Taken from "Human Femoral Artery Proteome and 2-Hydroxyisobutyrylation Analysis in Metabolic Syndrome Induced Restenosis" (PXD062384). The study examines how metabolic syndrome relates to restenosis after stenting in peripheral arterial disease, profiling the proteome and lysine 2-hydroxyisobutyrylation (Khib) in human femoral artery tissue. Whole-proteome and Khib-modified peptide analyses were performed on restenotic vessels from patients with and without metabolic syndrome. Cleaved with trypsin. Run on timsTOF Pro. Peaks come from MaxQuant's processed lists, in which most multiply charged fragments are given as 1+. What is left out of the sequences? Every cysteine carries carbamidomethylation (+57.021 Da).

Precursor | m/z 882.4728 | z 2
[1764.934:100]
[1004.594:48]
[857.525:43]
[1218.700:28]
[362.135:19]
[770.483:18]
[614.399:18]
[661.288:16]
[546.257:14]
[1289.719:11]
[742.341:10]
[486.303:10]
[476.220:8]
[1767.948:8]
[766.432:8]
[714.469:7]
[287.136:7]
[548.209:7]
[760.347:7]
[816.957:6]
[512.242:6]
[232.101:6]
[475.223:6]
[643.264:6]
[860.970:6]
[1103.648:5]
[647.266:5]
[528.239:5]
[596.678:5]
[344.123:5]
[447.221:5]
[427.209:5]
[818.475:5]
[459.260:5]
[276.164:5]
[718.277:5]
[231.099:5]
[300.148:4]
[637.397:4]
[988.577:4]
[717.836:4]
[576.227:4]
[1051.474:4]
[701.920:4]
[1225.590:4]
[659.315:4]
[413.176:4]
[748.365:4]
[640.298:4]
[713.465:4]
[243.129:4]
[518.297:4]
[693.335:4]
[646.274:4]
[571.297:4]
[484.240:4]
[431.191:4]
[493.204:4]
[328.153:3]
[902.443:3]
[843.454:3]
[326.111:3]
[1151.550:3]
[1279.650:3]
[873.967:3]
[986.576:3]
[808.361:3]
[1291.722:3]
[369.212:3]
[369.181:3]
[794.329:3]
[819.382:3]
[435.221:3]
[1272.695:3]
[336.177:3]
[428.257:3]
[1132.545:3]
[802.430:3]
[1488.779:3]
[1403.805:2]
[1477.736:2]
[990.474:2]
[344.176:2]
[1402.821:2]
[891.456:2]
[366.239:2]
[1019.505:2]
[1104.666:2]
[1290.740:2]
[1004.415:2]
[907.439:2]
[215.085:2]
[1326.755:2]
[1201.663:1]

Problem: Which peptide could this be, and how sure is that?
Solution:
1. MTELADVFSGVKPLTR: very high

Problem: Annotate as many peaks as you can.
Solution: 215.085 (b2-H2O), 231.099 (TE internal), 276.164 (y2), 344.123 (b3-H2O), 362.135 (b3), 475.223 (b4), 486.303 (y4), 528.239 (b5-H2O), 546.257 (b5), 614.399 (y5), 643.264 (b6-H2O), 661.288 (b6), 713.465 (y6), 742.341 (b7-H2O), 760.347 (b7), 766.432 (y14++), 770.483 (y7), 816.957 (y15++), 857.525 (y8), 873.967 (p-NH3++), 907.439 (b8), 986.576 (y9-H2O), 1004.594 (y9), 1051.474 (b10), 1103.648 (y10), 1132.545 (b11-H2O), 1201.663 (y11-NH3), 1218.700 (y11), 1272.695 (y12-NH3), 1289.719 (y12), 1402.821 (y13), 1488.779 (b14)

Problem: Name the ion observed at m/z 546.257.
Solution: m/z 546.257 corresponds to b5, i.e. the first 5 residues (MTELA), charge 1+.

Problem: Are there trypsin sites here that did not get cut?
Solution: There are none.

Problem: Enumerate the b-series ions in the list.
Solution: b3, b4, b5, b6, b7, b8, b10 and b14.

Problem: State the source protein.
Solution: WASH complex subunit 5 (WASHC5, Q12768), residues 450 to 465.